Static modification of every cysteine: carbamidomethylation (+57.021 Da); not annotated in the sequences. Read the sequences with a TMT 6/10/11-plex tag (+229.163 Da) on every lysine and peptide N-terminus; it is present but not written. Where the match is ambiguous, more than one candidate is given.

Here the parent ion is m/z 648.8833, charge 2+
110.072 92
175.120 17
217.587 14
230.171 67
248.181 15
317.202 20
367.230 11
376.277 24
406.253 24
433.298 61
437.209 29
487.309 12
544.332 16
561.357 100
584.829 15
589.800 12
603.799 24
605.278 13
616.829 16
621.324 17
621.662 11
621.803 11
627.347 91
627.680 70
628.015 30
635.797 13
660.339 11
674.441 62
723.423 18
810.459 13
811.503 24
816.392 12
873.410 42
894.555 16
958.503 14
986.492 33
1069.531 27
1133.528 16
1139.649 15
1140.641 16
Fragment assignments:
- y1 +K, 376.28
- y4 +PYS, 723.42
- y5 +S, 810.46
- b3 +TGV, 487.31
- cleaved tag, 230.17
Call: TGVSPYSK
Certainty: probable, 90%
Close rivals: none
Mods: only the fixed ones
Elemental formula: C53[13C]8H99N11[15N]2O17
Calculated mass: 1295.7491 Da
Intensity explained: 12%
Bonds covered: 3 of 7
From protein: E3 ubiquitin-protein ligase TRIM9 (Trim9, Q91ZY8)
Species: Rattus norvegicus
Observed mass: 1295.752 Da
Residues the ladder does not order: T1-V3, P5-S7

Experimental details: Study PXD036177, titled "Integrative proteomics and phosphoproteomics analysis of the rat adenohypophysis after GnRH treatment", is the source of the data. Biological source: Rattus norvegicus. Sample conditions: material: adenohypophysis; multiplexed conditions: negative control and GnRH (gonadorelin) treated. Digestion enzyme: trypsin. The fragmentation method was HCD, and the measurements were made on Q Exactive HF.